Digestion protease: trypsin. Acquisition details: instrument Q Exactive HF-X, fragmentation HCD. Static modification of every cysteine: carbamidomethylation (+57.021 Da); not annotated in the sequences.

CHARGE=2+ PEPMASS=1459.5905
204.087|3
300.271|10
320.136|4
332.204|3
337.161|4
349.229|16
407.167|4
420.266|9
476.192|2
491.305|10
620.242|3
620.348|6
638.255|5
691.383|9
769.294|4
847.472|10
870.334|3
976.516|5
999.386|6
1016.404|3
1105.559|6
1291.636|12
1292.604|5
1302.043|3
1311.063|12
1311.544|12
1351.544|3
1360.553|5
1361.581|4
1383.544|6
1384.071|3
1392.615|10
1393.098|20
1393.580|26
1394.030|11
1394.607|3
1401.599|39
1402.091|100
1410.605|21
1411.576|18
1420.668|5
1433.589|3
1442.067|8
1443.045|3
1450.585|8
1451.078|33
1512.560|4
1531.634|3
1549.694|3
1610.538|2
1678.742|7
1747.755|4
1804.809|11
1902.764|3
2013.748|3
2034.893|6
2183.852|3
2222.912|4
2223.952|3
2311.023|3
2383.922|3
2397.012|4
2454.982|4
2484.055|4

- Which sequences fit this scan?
  #1 QAHSSSGMTEGS(ph)EEEGEEEGVAEAAPAR(+6) (prob. 0.99)

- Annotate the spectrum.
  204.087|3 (none)
300.271|10 (none)
320.136|4 (b3-NH3)
332.204|3 (y3-NH3)
337.161|4 (b3)
349.229|16 (y3)
407.167|4 (b4-NH3)
420.266|9 (y4)
476.192|2 (none)
491.305|10 (y5)
620.242|3 (none)
620.348|6 (y6)
638.255|5 (b7-NH3)
691.383|9 (y7)
769.294|4 (b8-NH3)
847.472|10 (y9)
870.334|3 (b9-NH3)
976.516|5 (y10)
999.386|6 (b10-NH3)
1016.404|3 (b10)
1105.559|6 (y11)
1291.636|12 (y13)
1292.604|5 (none)
1302.043|3 (none)
1311.063|12 (y26-H3PO4++)
1311.544|12 (none)
1351.544|3 (y26-NH3++)
1360.553|5 (none)
1361.581|4 (none)
1383.544|6 (none)
1384.071|3 (none)
1392.615|10 (none)
1393.098|20 (none)
1393.580|26 (none)
1394.030|11 (none)
1394.607|3 (none)
1401.599|39 (none)
1402.091|100 (none)
1410.605|21 (precursor-H3PO4++)
1411.576|18 (none)
1420.668|5 (y14)
1433.589|3 (none)
1442.067|8 (none)
1443.045|3 (none)
1450.585|8 (precursor-H2O++)
1451.078|33 (precursor-NH3++)
1512.560|4 (none)
1531.634|3 (none)
1549.694|3 (y15)
1610.538|2 (b15-NH3)
1678.742|7 (y16)
1747.755|4 (y17-H3PO4)
1804.809|11 (y18-H3PO4)
1902.764|3 (y18)
2013.748|3 (none)
2034.893|6 (y20-H3PO4)
2183.852|3 (none)
2222.912|4 (y22-H3PO4)
2223.952|3 (none)
2311.023|3 (none)
2383.922|3 (none)
2397.012|4 (y24-H3PO4)
2454.982|4 (none)
2484.055|4 (y25-H3PO4)

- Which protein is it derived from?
  Zinc finger protein 646 (ZNF646, O15015), residues 902 to 929.

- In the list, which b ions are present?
  b3 and b10.

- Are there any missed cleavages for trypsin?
  None present.

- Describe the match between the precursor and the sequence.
  The theoretical m/z is 1459.5899, which gives an error of +0.4 ppm.